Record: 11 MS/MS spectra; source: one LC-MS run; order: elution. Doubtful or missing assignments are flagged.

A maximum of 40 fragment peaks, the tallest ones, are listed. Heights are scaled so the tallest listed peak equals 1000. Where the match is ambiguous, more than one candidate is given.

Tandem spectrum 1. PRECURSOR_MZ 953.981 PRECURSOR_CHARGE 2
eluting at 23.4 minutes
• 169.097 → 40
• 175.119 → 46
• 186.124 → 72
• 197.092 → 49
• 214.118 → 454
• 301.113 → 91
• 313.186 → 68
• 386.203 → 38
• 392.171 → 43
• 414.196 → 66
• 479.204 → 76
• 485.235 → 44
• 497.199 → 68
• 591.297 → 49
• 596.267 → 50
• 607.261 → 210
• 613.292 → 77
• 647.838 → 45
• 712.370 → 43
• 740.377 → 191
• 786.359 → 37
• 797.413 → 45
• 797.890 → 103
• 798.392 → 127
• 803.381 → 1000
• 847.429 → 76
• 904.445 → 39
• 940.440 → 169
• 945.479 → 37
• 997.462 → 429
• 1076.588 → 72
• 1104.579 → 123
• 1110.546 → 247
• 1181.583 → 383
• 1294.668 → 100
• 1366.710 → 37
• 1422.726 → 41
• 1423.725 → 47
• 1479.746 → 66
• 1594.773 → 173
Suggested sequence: VNVN[Deamidated]GGAIALGHPVGASGC[Carbamidomethyl]R
Posterior probability: 0.99
Molecular formula: C79H131N27O26S
Monoisotopic mass: 1905.9479 Da
Explained intensity: 94%
Bond coverage: 15 of 19
Ion assignments:
• 169.097 → 40 "?"
• 175.119 → 46 "y1"
• 186.124 → 72 "a2"
• 197.092 → 49 "b2-NH3"
• 214.118 → 454 "b2"
• 301.113 → 91 "int N[Deamidated]GGA"
• 313.186 → 68 "b3"
• 386.203 → 38 "?"
• 392.171 → 43 "y3"
• 414.196 → 66 "?"
• 479.204 → 76 "y4"
• 485.235 → 44 "b5"
• 497.199 → 68 "?"
• 591.297 → 49 "y12 2+"
• 596.267 → 50 "b7-NH3"
• 607.261 → 210 "y6"
• 613.292 → 77 "b7"
• 647.838 → 45 "y13 2+"
• 712.370 → 43 "?"
• 740.377 → 191 "y16 2+"
• 786.359 → 37 "y8-NH3"
• 797.413 → 45 "b9"
• 797.890 → 103 "y17 2+"
• 798.392 → 127 "y17 2+ isotope"
• 803.381 → 1000 "y8"
• 847.429 → 76 "y18 2+"
• 904.445 → 39 "y19 2+"
• 940.440 → 169 "y9"
• 945.479 → 37 "?"
• 997.462 → 429 "y10"
• 1076.588 → 72 "a12"
• 1104.579 → 123 "b12"
• 1110.546 → 247 "y11"
• 1181.583 → 383 "y12"
• 1294.668 → 100 "y13"
• 1366.710 → 37 "?"
• 1422.726 → 41 "y15"
• 1423.725 → 47 "y15 isotope"
• 1479.746 → 66 "y16"
• 1594.773 → 173 "y17"

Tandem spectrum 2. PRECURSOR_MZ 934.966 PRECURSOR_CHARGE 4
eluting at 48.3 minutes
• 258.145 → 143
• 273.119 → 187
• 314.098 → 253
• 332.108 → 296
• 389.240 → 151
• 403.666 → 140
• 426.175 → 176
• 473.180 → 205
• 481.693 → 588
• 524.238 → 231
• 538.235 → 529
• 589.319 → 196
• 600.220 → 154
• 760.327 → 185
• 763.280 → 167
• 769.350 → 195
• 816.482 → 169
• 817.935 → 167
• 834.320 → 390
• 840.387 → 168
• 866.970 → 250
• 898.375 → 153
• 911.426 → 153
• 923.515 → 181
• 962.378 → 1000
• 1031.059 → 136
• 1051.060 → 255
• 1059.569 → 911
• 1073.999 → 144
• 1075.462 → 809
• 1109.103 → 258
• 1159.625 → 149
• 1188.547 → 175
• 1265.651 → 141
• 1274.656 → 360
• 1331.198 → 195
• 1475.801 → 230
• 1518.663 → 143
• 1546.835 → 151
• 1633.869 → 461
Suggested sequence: SNNHM[Oxidation]YAQIIDDTVGNTLVSASTLDKDVKAELEK isolated at M+1
Posterior probability: 0.98
Molecular formula: C158H259N43O59S
Monoisotopic mass: 3734.8309 Da
Explained intensity: 86%
Bond coverage: 18 of 33
Ion assignments:
• 258.145 → 143 "y2-H2O"
• 273.119 → 187 "int GNT"
• 314.098 → 253 "int DDT-H2O"
• 332.108 → 296 "int DDT"
• 389.240 → 151 "y3"
• 403.666 → 140 "?"
• 426.175 → 176 "?"
• 473.180 → 205 "b8-NH3 2+"
• 481.693 → 588 "b8 2+"
• 524.238 → 231 "?"
• 538.235 → 529 "b9 2+"
• 589.319 → 196 "y5"
• 600.220 → 154 "b5"
• 760.327 → 185 "b13 2+"
• 763.280 → 167 "b6"
• 769.350 → 195 "?"
• 816.482 → 169 "y7"
• 817.935 → 167 "?"
• 834.320 → 390 "b7"
• 840.387 → 168 "?"
• 866.970 → 250 "y16 2+"
• 898.375 → 153 "b8-CH4SO"
• 911.426 → 153 "?"
• 923.515 → 181 "y17 2+"
• 962.378 → 1000 "b8"
• 1031.059 → 136 "y19 2+"
• 1051.060 → 255 "y20-NH3 2+"
• 1059.569 → 911 "y20 2+"
• 1073.999 → 144 "?"
• 1075.462 → 809 "b9"
• 1109.103 → 258 "y21 2+"
• 1159.625 → 149 "y22 2+"
• 1188.547 → 175 "b10"
• 1265.651 → 141 "y24-H2O 2+"
• 1274.656 → 360 "y24 2+"
• 1331.198 → 195 "y25 2+"
• 1475.801 → 230 "y13"
• 1518.663 → 143 "?"
• 1546.835 → 151 "y14"
• 1633.869 → 461 "y15"

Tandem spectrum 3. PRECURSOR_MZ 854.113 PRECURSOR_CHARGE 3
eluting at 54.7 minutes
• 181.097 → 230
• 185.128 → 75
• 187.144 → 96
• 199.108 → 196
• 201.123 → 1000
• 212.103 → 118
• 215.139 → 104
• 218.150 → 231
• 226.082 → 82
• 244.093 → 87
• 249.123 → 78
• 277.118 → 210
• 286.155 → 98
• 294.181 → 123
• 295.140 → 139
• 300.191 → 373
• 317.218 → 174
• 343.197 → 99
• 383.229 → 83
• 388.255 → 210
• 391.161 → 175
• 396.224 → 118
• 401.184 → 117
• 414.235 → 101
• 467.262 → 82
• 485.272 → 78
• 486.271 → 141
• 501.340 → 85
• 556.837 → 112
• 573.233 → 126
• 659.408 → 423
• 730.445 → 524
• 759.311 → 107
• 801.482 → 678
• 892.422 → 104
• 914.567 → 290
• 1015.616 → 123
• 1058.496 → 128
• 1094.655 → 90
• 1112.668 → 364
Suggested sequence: TVVWN[Deamidated]GPM[Oxidation]GVFENPTLAAGTIAVAK
Posterior probability: 0.85
Alternatives: something else (0.15)
Molecular formula: C116H182N28O35S
Monoisotopic mass: 2559.3043 Da
Explained intensity: 87%
Bond coverage: 14 of 24
Ion assignments:
• 181.097 → 230 "int PT-H2O"
• 185.128 → 75 "int LA"
• 187.144 → 96 "int TL-CO"
• 199.108 → 196 "int PT"
• 201.123 → 1000 "b2"
• 212.103 → 118 "int NP"
• 215.139 → 104 "int TL"
• 218.150 → 231 "y2"
• 226.082 → 82 "int EN-H2O"
• 244.093 → 87 "int EN"
• 249.123 → 78 "int FE-CO"
• 277.118 → 210 "int FE"
• 286.155 → 98 "int VW"
• 294.181 → 123 "?"
• 295.140 → 139 "?"
• 300.191 → 373 "b3"
• 317.218 → 174 "y3"
• 343.197 → 99 "int AGTI"
• 383.229 → 83 "int PTLA"
• 388.255 → 210 "y4"
• 391.161 → 175 "int FEN"
• 396.224 → 118 "?"
• 401.184 → 117 "int VWN[Deamidated]"
• 414.235 → 101 "?"
• 467.262 → 82 "?"
• 485.272 → 78 "?"
• 486.271 → 141 "b4"
• 501.340 → 85 "y5"
• 556.837 → 112 "y12 2+"
• 573.233 → 126 "?"
• 659.408 → 423 "y7"
• 730.445 → 524 "y8"
• 759.311 → 107 "?"
• 801.482 → 678 "y9"
• 892.422 → 104 "?"
• 914.567 → 290 "y10"
• 1015.616 → 123 "y11"
• 1058.496 → 128 "b10"
• 1094.655 → 90 "y12-H2O"
• 1112.668 → 364 "y12"

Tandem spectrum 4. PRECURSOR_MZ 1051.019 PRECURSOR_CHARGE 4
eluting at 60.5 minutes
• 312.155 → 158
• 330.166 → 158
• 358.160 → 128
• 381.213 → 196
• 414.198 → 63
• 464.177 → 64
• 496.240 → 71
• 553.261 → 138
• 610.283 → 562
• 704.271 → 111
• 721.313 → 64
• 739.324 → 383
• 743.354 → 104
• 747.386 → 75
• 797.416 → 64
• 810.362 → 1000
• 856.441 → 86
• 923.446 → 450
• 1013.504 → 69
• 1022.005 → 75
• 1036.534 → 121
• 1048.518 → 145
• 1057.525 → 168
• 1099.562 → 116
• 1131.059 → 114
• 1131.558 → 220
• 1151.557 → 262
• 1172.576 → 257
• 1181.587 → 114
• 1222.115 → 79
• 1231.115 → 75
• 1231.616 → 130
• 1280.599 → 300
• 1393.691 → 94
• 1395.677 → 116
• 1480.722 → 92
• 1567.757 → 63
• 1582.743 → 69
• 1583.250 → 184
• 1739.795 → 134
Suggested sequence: VTEVENAIKDGSLHVFDTSAFTVN[Deamidated]GSSLEDLIAEGGDYAK isolated at M+1
Posterior probability: 0.80
Alternatives: VTEVENAIKDGSLHVFDTSAFTVNGSSLEDLIAEGGDYAK isolated at M+2 (0.05)
Ion assignments, assuming the first:
• 312.155 → 158 "b3-H2O"
• 330.166 → 158 "b3"
• 358.160 → 128 "int EVE"
• 381.213 → 196 "y3"
• 414.198 → 63 "int VENA"
• 464.177 → 64 "?"
• 496.240 → 71 "y4"
• 553.261 → 138 "y5"
• 610.283 → 562 "y6"
• 704.271 → 111 "?"
• 721.313 → 64 "y7-H2O"
• 739.324 → 383 "y7"
• 743.354 → 104 "b7"
• 747.386 → 75 "b14 2+"
• 797.416 → 64 "?"
• 810.362 → 1000 "y8"
• 856.441 → 86 "b8"
• 923.446 → 450 "y9"
• 1013.504 → 69 "?"
• 1022.005 → 75 "b19 2+"
• 1036.534 → 121 "y10"
• 1048.518 → 145 "b20-H2O 2+"
• 1057.525 → 168 "b20 2+"
• 1099.562 → 116 "b10"
• 1131.059 → 114 "b21 2+"
• 1131.558 → 220 "b21 2+ isotope"
• 1151.557 → 262 "y11"
• 1172.576 → 257 "b22-H2O 2+"
• 1181.587 → 114 "b22 2+"
• 1222.115 → 79 "b23-H2O 2+"
• 1231.115 → 75 "b23 2+"
• 1231.616 → 130 "b23 2+ isotope"
• 1280.599 → 300 "y12"
• 1393.691 → 94 "y13"
• 1395.677 → 116 "?"
• 1480.722 → 92 "y14"
• 1567.757 → 63 "y15"
• 1582.743 → 69 "b30 2+"
• 1583.250 → 184 "b30 2+ isotope"
• 1739.795 → 134 "y17"

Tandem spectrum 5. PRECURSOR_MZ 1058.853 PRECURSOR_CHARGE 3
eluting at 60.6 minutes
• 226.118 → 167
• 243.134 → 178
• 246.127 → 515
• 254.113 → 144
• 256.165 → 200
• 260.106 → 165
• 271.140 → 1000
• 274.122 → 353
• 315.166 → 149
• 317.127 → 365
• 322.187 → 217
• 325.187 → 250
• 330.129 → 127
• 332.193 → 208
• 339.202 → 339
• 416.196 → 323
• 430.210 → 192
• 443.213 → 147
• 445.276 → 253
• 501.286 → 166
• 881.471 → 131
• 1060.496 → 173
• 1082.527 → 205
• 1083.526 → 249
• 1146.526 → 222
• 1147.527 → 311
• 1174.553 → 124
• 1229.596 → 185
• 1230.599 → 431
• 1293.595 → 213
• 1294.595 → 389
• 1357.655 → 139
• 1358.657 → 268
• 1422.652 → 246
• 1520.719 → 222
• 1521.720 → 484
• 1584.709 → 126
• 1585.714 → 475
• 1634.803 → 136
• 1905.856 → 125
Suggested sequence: NGVIEEALVETIGC[Carbamidomethyl]SGMTHSAAMAAEVLQGK isolated at M+1
Posterior probability: 0.60
Alternatives: something else (0.40)
Ion assignments:
• 226.118 → 167 "?"
• 243.134 → 178 "?"
• 246.127 → 515 "?"
• 254.113 → 144 "b3-NH3"
• 256.165 → 200 "?"
• 260.106 → 165 "?"
• 271.140 → 1000 "b3"
• 274.122 → 353 "int AAM"
• 315.166 → 149 "y3-NH3"
• 317.127 → 365 "?"
• 322.187 → 217 "?"
• 325.187 → 250 "?"
• 330.129 → 127 "int EEA"
• 332.193 → 208 "y3"
• 339.202 → 339 "?"
• 416.196 → 323 "?"
• 430.210 → 192 "?"
• 443.213 → 147 "int IEEA"
• 445.276 → 253 "y4"
• 501.286 → 166 "?"
• 881.471 → 131 "?"
• 1060.496 → 173 "y21 2+"
• 1082.527 → 205 "?"
• 1083.526 → 249 "?"
• 1146.526 → 222 "?"
• 1147.527 → 311 "?"
• 1174.553 → 124 "y23 2+"
• 1229.596 → 185 "?"
• 1230.599 → 431 "?"
• 1293.595 → 213 "?"
• 1294.595 → 389 "?"
• 1357.655 → 139 "?"
• 1358.657 → 268 "?"
• 1422.652 → 246 "?"
• 1520.719 → 222 "?"
• 1521.720 → 484 "y30-NH3 2+"
• 1584.709 → 126 "?"
• 1585.714 → 475 "?"
• 1634.803 → 136 "?"
• 1905.856 → 125 "y19"

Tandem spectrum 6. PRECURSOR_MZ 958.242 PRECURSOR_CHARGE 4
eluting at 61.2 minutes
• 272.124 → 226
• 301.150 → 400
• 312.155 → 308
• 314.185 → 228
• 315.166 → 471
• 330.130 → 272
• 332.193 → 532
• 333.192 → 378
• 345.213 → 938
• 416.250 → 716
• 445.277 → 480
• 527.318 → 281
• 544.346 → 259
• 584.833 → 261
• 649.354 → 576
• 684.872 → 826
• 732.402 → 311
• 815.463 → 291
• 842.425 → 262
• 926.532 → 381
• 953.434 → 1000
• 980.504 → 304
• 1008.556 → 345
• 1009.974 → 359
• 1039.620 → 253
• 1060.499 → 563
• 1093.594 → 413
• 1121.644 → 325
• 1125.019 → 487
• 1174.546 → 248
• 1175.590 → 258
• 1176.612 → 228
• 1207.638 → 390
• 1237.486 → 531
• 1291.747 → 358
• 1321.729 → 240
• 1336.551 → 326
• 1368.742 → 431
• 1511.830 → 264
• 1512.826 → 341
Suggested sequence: LSLNVKN[Deamidated]GVIEEALVETIGC[Carbamidomethyl]SGMTHSAAMAAEVLQGK isolated at M+1
Posterior probability: 0.85
Alternatives: something else (0.15)
Molecular formula: C162H274N44O56S3
Monoisotopic mass: 3827.9107 Da
Explained intensity: 57%
Bond coverage: 15 of 36
Ion assignments:
• 272.124 → 226 "int N[Deamidated]GV"
• 301.150 → 400 "int KN[Deamidated]G"
• 312.155 → 308 "?"
• 314.185 → 228 "y3-H2O"
• 315.166 → 471 "y3-NH3"
• 330.130 → 272 "int EEA"
• 332.193 → 532 "y3"
• 333.192 → 378 "?"
• 345.213 → 938 "?"
• 416.250 → 716 "?"
• 445.277 → 480 "y4"
• 527.318 → 281 "b5"
• 544.346 → 259 "y5"
• 584.833 → 261 "b11 2+"
• 649.354 → 576 "b12 2+"
• 684.872 → 826 "b13 2+"
• 732.402 → 311 "b14-H2O 2+"
• 815.463 → 291 "y8"
• 842.425 → 262 "?"
• 926.532 → 381 "b9"
• 953.434 → 1000 "y19 2+"
• 980.504 → 304 "?"
• 1008.556 → 345 "?"
• 1009.974 → 359 "y20 2+"
• 1039.620 → 253 "b10"
• 1060.499 → 563 "y21 2+"
• 1093.594 → 413 "?"
• 1121.644 → 325 "?"
• 1125.019 → 487 "y22 2+"
• 1174.546 → 248 "y23 2+"
• 1175.590 → 258 "?"
• 1176.612 → 228 "?"
• 1207.638 → 390 "?"
• 1237.486 → 531 "?"
• 1291.747 → 358 "?"
• 1321.729 → 240 "?"
• 1336.551 → 326 "?"
• 1368.742 → 431 "b13"
• 1511.830 → 264 "?"
• 1512.826 → 341 "?"

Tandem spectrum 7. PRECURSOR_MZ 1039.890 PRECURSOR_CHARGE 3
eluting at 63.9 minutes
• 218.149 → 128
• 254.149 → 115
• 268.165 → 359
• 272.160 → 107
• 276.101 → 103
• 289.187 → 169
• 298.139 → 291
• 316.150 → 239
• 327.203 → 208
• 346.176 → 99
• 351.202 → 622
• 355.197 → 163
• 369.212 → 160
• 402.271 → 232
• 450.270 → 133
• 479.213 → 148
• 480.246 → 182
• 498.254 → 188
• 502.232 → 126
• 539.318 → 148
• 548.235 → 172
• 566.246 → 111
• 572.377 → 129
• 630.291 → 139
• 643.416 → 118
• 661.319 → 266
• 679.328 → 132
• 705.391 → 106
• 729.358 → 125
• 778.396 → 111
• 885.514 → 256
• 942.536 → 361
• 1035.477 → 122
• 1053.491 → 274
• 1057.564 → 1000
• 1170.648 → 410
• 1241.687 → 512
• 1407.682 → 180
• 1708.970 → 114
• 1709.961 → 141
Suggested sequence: DSLYSIVQM[Oxidation]PSGIPVATVAIN[Deamidated]GGANAGLLAAK isolated at M+2
Posterior probability: 0.90
Molecular formula: C137H227N35O45S
Monoisotopic mass: 3114.6271 Da
Explained intensity: 77%
Bond coverage: 17 of 31
Ion assignments:
• 218.149 → 128 "y2"
• 254.149 → 115 "?"
• 268.165 → 359 "int GIP"
• 272.160 → 107 "y3-NH3"
• 276.101 → 103 "int QM[Oxidation]"
• 289.187 → 169 "y3"
• 298.139 → 291 "b3-H2O"
• 316.150 → 239 "b3"
• 327.203 → 208 "?"
• 346.176 → 99 "?"
• 351.202 → 622 "?"
• 355.197 → 163 "int PSGI"
• 369.212 → 160 "int PVAT"
• 402.271 → 232 "y4"
• 450.270 → 133 "?"
• 479.213 → 148 "b4"
• 480.246 → 182 "?"
• 498.254 → 188 "?"
• 502.232 → 126 "?"
• 539.318 → 148 "int PVATVA"
• 548.235 → 172 "b5-H2O"
• 566.246 → 111 "b5"
• 572.377 → 129 "y6"
• 630.291 → 139 "?"
• 643.416 → 118 "y7"
• 661.319 → 266 "b6-H2O"
• 679.328 → 132 "b6"
• 705.391 → 106 "?"
• 729.358 → 125 "?"
• 778.396 → 111 "b7"
• 885.514 → 256 "y10"
• 942.536 → 361 "y11"
• 1035.477 → 122 "b9-H2O"
• 1053.491 → 274 "b9"
• 1057.564 → 1000 "y12"
• 1170.648 → 410 "y13"
• 1241.687 → 512 "y14"
• 1407.682 → 180 "b13"
• 1708.970 → 114 "y19"
• 1709.961 → 141 "y19 isotope"

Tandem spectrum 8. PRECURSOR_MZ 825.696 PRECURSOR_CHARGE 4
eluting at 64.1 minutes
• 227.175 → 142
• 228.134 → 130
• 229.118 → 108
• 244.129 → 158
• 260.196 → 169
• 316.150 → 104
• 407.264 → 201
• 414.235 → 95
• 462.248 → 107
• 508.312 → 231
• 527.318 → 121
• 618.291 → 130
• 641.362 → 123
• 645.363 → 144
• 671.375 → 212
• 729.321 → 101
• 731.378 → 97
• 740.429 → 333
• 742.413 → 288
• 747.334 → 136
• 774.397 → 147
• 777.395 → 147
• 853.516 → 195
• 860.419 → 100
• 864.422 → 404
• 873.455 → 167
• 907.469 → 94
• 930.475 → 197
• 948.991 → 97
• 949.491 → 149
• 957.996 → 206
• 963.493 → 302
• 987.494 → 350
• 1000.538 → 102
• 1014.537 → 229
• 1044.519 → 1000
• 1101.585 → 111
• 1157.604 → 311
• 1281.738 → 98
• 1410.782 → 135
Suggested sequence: VADKLNVISN[Deamidated]LLEKC[Carbamidomethyl]DTLIIGGGMAYTFLK isolated at M+2
Posterior probability: 0.90
Molecular formula: C148H245N35O45S2
Monoisotopic mass: 3296.7400 Da
Explained intensity: 74%
Bond coverage: 20 of 29
Ion assignments:
• 227.175 → 142 "int LL"
• 228.134 → 130 "int LN"
• 229.118 → 108 "int N[Deamidated]L"
• 244.129 → 158 "int DK"
• 260.196 → 169 "y2"
• 316.150 → 104 "int ISN[Deamidated]"
• 407.264 → 201 "y3"
• 414.235 → 95 "b4"
• 462.248 → 107 "?"
• 508.312 → 231 "y4"
• 527.318 → 121 "b5"
• 618.291 → 130 "?"
• 641.362 → 123 "b6"
• 645.363 → 144 "?"
• 671.375 → 212 "y5"
• 729.321 → 101 "?"
• 731.378 → 97 "?"
• 740.429 → 333 "b7"
• 742.413 → 288 "y6"
• 747.334 → 136 "?"
• 774.397 → 147 "?"
• 777.395 → 147 "?"
• 853.516 → 195 "b8"
• 860.419 → 100 "?"
• 864.422 → 404 "?"
• 873.455 → 167 "y7"
• 907.469 → 94 "b16 2+"
• 930.475 → 197 "y8"
• 948.991 → 97 "b17-H2O 2+"
• 949.491 → 149 "b17-H2O 2+ isotope"
• 957.996 → 206 "b17 2+"
• 963.493 → 302 "?"
• 987.494 → 350 "y9"
• 1000.538 → 102 "?"
• 1014.537 → 229 "b18 2+"
• 1044.519 → 1000 "y10"
• 1101.585 → 111 "?"
• 1157.604 → 311 "y11"
• 1281.738 → 98 "b12"
• 1410.782 → 135 "b13"

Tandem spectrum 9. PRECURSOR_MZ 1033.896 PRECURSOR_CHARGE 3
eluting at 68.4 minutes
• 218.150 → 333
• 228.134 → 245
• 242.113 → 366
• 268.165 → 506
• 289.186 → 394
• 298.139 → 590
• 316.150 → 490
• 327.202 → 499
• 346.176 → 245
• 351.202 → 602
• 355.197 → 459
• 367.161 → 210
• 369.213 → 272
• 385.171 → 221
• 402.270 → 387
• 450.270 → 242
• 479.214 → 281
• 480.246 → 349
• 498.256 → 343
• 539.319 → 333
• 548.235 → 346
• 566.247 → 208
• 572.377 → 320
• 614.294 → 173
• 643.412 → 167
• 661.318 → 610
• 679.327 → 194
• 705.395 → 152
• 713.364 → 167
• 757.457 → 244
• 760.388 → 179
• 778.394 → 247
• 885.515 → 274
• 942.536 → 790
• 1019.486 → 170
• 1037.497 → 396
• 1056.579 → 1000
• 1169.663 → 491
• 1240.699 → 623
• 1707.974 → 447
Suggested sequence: DSLYSIVQMPSGIPVATVAINGGANAGLLAAK isolated at M+1
Posterior probability: 0.99
Molecular formula: C137H228N36O43S
Monoisotopic mass: 3097.6482 Da
Explained intensity: 78%
Bond coverage: 18 of 31
Ion assignments:
• 218.150 → 333 "y2"
• 228.134 → 245 "int VQ"
• 242.113 → 366 "int PSG"
• 268.165 → 506 "int GIP"
• 289.186 → 394 "y3"
• 298.139 → 590 "b3-H2O"
• 316.150 → 490 "b3"
• 327.202 → 499 "?"
• 346.176 → 245 "?"
• 351.202 → 602 "?"
• 355.197 → 459 "int PSGI"
• 367.161 → 210 "?"
• 369.213 → 272 "int PVAT"
• 385.171 → 221 "?"
• 402.270 → 387 "y4"
• 450.270 → 242 "?"
• 479.214 → 281 "b4"
• 480.246 → 349 "?"
• 498.256 → 343 "?"
• 539.319 → 333 "int PVATVA"
• 548.235 → 346 "b5-H2O"
• 566.247 → 208 "b5"
• 572.377 → 320 "y6"
• 614.294 → 173 "?"
• 643.412 → 167 "y7"
• 661.318 → 610 "b6-H2O"
• 679.327 → 194 "b6"
• 705.395 → 152 "?"
• 713.364 → 167 "?"
• 757.457 → 244 "y8"
• 760.388 → 179 "b7-H2O"
• 778.394 → 247 "b7"
• 885.515 → 274 "y10"
• 942.536 → 790 "y11"
• 1019.486 → 170 "b9-H2O"
• 1037.497 → 396 "b9"
• 1056.579 → 1000 "y12"
• 1169.663 → 491 "y13"
• 1240.699 → 623 "y14"
• 1707.974 → 447 "y19"

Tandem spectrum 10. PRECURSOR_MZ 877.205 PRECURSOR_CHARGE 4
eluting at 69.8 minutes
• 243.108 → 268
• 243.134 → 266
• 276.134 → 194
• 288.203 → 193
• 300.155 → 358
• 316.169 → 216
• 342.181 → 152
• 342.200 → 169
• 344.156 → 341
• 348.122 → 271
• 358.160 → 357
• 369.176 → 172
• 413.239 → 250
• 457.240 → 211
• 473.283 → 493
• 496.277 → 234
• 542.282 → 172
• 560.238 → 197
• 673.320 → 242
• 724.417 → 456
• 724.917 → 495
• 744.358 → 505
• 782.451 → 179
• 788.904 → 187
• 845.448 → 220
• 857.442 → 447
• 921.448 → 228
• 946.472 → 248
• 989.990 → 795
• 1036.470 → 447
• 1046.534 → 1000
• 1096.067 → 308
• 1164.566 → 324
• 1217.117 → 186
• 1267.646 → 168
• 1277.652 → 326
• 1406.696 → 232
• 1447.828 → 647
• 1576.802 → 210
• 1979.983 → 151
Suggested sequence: AMLEDIAILTGGQVISSDLGLELKDTTMDQLGR isolated at M+2
Posterior probability: 0.98
Molecular formula: C149H255N39O53S2
Monoisotopic mass: 3502.7899 Da
Explained intensity: 73%
Bond coverage: 19 of 32
Ion assignments:
• 243.108 → 268 "int GGQ"
• 243.134 → 266 "int LE"
• 276.134 → 194 "?"
• 288.203 → 193 "?"
• 300.155 → 358 "int DIA"
• 316.169 → 216 "b3"
• 342.181 → 152 "?"
• 342.200 → 169 "?"
• 344.156 → 341 "int TGGQ"
• 348.122 → 271 "int TMD"
• 358.160 → 357 "int LED"
• 369.176 → 172 "?"
• 413.239 → 250 "int DIAI"
• 457.240 → 211 "?"
• 473.283 → 493 "y4"
• 496.277 → 234 "?"
• 542.282 → 172 "?"
• 560.238 → 197 "b5"
• 673.320 → 242 "b6"
• 724.417 → 456 "?"
• 724.917 → 495 "?"
• 744.358 → 505 "b7"
• 782.451 → 179 "?"
• 788.904 → 187 "y14 2+"
• 845.448 → 220 "y15 2+"
• 857.442 → 447 "b8"
• 921.448 → 228 "y8"
• 946.472 → 248 "y17 2+"
• 989.990 → 795 "y18 2+"
• 1036.470 → 447 "y9"
• 1046.534 → 1000 "y19 2+"
• 1096.067 → 308 "y20 2+"
• 1164.566 → 324 "y10"
• 1217.117 → 186 "y23 2+"
• 1267.646 → 168 "y24 2+"
• 1277.652 → 326 "y11"
• 1406.696 → 232 "y12"
• 1447.828 → 647 "?"
• 1576.802 → 210 "y14"
• 1979.983 → 151 "?"

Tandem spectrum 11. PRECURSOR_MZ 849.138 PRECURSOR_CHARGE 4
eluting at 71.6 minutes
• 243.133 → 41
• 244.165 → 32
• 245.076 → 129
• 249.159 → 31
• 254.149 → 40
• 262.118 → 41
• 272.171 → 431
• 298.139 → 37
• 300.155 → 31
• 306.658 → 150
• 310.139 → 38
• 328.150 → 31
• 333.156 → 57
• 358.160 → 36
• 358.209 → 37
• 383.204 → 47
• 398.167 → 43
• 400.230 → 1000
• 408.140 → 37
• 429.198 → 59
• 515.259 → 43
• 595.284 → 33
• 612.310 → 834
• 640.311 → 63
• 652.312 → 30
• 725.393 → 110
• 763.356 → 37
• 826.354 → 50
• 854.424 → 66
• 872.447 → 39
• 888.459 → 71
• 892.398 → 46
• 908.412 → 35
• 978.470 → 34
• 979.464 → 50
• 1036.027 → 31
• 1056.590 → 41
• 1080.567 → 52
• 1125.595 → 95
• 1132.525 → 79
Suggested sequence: ALEDPN[Deamidated]GEWGDKIM[Oxidation]ELMDTVDEYIPDPQR
Posterior probability: 0.30
Alternatives: ALEDPNGEWGDKIM[Oxidation]ELMDTVDEYIPDPQR isolated at M+1 (0.30); ALEDPNGEWGDKIMELM[Oxidation]DTVDEYIPDPQR isolated at M+1 (0.25); something else (0.15)
Ion assignments, assuming the first:
• 243.133 → 41 "int LE"
• 244.165 → 32 "?"
• 245.076 → 129 "int ED"
• 249.159 → 31 "?"
• 254.149 → 40 "?"
• 262.118 → 41 "?"
• 272.171 → 431 "?"
• 298.139 → 37 "?"
• 300.155 → 31 "?"
• 306.658 → 150 "y5 2+"
• 310.139 → 38 "int PDP"
• 328.150 → 31 "?"
• 333.156 → 57 "?"
• 358.160 → 36 "int LED"
• 358.209 → 37 "?"
• 383.204 → 47 "y3-NH3"
• 398.167 → 43 "?"
• 400.230 → 1000 "y3"
• 408.140 → 37 "int DEY"
• 429.198 → 59 "b4"
• 515.259 → 43 "y4"
• 595.284 → 33 "y5-NH3"
• 612.310 → 834 "y5"
• 640.311 → 63 "?"
• 652.312 → 30 "?"
• 725.393 → 110 "y6"
• 763.356 → 37 "?"
• 826.354 → 50 "?"
• 854.424 → 66 "?"
• 872.447 → 39 "?"
• 888.459 → 71 "y7"
• 892.398 → 46 "?"
• 908.412 → 35 "b16 2+"
• 978.470 → 34 "?"
• 979.464 → 50 "?"
• 1036.027 → 31 "?"
• 1056.590 → 41 "?"
• 1080.567 → 52 "?"
• 1125.595 → 95 "?"
• 1132.525 → 79 "y9"

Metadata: Species: Roseburia intestinalis L1-82. Conditions of this sample: strain: L1-82; genome: PRJNA30005; medium: YCFA with 0.5% glucose; time: mid-exponential phase. Protease: trypsin. Instrument used: Q Exactive. Fragmentation used: HCD.